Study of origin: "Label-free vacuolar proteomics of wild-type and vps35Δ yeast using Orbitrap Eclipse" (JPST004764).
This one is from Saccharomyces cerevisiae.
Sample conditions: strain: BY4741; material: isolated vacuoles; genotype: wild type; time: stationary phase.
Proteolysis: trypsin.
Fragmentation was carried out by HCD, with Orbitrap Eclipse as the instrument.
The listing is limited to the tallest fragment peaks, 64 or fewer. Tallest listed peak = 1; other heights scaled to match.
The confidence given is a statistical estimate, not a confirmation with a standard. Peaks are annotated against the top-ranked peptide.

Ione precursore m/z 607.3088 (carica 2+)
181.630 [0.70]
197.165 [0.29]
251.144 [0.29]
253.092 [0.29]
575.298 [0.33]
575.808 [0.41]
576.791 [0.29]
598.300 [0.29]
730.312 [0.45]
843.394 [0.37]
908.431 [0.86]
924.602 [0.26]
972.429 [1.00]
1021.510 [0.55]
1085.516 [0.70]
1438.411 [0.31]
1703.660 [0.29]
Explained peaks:
- y6, 730.31
- y7 +L, 843.39
- y8 +E, 972.43
- y9 +I, 1085.52
- y8-CH4SO, 908.43
- prec-H2O++, 598.30
Best hit: KIELYM(ox)DSAK - 0.90
Elemental formula: C53H88N12O18S | Calculated monoisotopic mass: 1212.6060 Da | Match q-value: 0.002 | From protein: Heat shock protein 70 homolog LHS1 (LHS1, P36016) | Order not fixed by the main ion series: Y5-K10